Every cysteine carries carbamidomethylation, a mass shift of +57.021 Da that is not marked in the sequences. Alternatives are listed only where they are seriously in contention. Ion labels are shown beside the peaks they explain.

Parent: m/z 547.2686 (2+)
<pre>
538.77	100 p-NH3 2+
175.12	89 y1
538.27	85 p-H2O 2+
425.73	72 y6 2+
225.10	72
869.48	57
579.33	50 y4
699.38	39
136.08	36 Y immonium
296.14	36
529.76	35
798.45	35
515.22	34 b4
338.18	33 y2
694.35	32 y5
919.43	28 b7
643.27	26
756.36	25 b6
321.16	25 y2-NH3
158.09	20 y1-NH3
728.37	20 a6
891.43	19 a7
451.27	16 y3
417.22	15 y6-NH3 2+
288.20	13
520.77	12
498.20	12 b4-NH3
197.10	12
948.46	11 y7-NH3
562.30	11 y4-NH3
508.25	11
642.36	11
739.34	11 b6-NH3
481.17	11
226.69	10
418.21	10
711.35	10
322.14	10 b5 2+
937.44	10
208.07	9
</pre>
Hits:
1) QDRDQIYR - 0.90
Modifications: none
Chemical formula: C45H72N16O16
Monoisotopic mass: 1092.5312 Da
Precursor error: -7.8 ppm
Matched intensity: 64%
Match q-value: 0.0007
Protein: Transformer-2 protein homolog beta (TRA2B, P62995)
Position in protein: 254-261
Organism: Homo sapiens
Peptide ends: one end was not made by the enzyme
Order not shown by the fragments: Q1-D2

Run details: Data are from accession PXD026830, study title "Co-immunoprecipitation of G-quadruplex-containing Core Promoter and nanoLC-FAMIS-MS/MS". Sample from Homo sapiens. The study asks how G-quadruplex structures in core promoter DNA influence transcription by identifying nuclear proteins that bind a biotin-labeled G4-forming core promoter DNA. Pull-downs with HEK293T nuclear extract were done with or without the G4-stabilizing ligand TMPyP4 (20 µM). Experimental condition: strain: HEK293T; material: nuclear extract; extract: pull-down with biotinylated G4-containing core promoter DNA; treatment: vehicle (DMSO). The enzyme used for digestion was trypsin. Data were collected with HCD fragmentation on Orbitrap Exploris 480.